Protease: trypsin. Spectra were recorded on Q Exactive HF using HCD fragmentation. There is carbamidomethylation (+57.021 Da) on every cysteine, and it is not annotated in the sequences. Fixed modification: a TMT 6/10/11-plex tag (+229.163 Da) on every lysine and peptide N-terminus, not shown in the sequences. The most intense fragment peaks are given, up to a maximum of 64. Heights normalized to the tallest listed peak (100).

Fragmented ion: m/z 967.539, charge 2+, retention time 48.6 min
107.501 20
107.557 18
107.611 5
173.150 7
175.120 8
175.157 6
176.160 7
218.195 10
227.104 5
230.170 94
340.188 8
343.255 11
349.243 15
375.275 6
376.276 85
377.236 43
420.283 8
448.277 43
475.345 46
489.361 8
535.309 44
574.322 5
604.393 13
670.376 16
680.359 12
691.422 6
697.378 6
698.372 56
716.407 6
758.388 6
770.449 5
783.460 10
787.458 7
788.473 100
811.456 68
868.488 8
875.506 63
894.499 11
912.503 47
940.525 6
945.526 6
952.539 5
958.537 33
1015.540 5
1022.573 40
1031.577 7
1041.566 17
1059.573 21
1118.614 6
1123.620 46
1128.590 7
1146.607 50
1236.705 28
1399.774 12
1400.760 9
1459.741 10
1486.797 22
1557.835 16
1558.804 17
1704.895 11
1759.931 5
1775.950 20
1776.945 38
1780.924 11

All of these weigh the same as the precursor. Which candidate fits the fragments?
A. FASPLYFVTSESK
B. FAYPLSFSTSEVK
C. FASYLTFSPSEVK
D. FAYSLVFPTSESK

Choose C, FASYLTFSPSEVK. Matched b and y ions by option: 8 for A, 10 for B, 22 for C and 10 for D.

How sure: firm, 99%
Peak assignments:
376.276 y1
475.345 y2
604.393 y3
691.422 y4
788.473 y5
875.506 y6
1022.573 y7
1123.620 y8
1236.705 y9
1399.774 y10
1486.797 y11
1557.835 y12
377.236 b1
448.277 b2
535.309 b3
698.372 b4
811.456 b5
912.503 b6
1059.573 b7
1146.607 b8
1459.741 b11
1558.804 b12
680.359 b4-H2O
894.499 b6-H2O
1041.566 b7-H2O
1128.590 b8-H2O
349.243 a1
420.283 a2
670.376 a4
783.460 a5
1031.577 a7
1118.614 a8
958.537 precursor-H2O²⁺
230.170 cleaved tag